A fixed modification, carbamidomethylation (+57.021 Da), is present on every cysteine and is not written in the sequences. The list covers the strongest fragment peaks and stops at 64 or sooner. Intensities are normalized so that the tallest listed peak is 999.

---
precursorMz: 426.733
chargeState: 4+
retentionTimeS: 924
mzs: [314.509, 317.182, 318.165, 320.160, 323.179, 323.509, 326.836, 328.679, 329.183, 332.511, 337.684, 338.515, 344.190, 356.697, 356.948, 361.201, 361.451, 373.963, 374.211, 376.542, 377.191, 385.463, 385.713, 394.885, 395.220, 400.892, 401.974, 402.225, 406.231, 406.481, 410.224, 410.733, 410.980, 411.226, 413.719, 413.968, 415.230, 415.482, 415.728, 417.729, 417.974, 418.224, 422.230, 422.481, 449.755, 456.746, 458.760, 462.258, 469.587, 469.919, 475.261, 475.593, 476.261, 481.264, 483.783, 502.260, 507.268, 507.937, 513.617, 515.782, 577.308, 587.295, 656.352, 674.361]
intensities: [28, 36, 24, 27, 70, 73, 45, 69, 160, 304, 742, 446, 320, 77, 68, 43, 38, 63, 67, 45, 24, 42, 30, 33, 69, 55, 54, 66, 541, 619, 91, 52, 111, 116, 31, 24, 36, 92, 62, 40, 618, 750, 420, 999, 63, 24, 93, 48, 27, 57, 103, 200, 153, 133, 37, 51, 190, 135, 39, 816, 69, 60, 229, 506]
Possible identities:
1. LRKRM(+15.99)NTNPTRGPF [99%]
Mods: oxidation on M5 | Bonds covered: 7 of 13 | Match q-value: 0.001
Fragment ions: 320.160 = y3, 476.261 = y4, 577.308 = y5, 674.361 = y6, 337.684 = y6^2, 458.760 = b7^2, 515.782 = b8^2, 344.190 = b8^3, 376.542 = b9^3, 410.224 = b10^3, 462.258 = b11^3, 481.264 = b12^3, 513.617 = b13^3, 656.352 = y6-H2O, 328.679 = y6-H2O^2, 449.755 = b7-H2O^2, 507.268 = b8-NH3^2, 410.733 = parent-CH4SO^4, 422.230 = parent-H2O^4, 422.481 = parent-NH3^4

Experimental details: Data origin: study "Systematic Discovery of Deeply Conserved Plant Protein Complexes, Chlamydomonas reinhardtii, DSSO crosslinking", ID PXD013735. The sample was prepared from Chlamydomonas reinhardtii. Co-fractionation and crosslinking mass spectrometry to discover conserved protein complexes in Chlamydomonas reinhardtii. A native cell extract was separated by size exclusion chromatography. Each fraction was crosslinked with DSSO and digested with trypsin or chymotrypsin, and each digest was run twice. Experimental condition: run type: fraction series; strain: UTEX 90; material: whole-cell native extract; treatment: DSSO crosslinking (0.5 mM, 1 hour); extract: size exclusion chromatography fraction of native extract; fraction: SEC fraction 6. The digest was prepared with chymotrypsin. Instrument: Orbitrap Fusion Lumos (fragmentation by CID).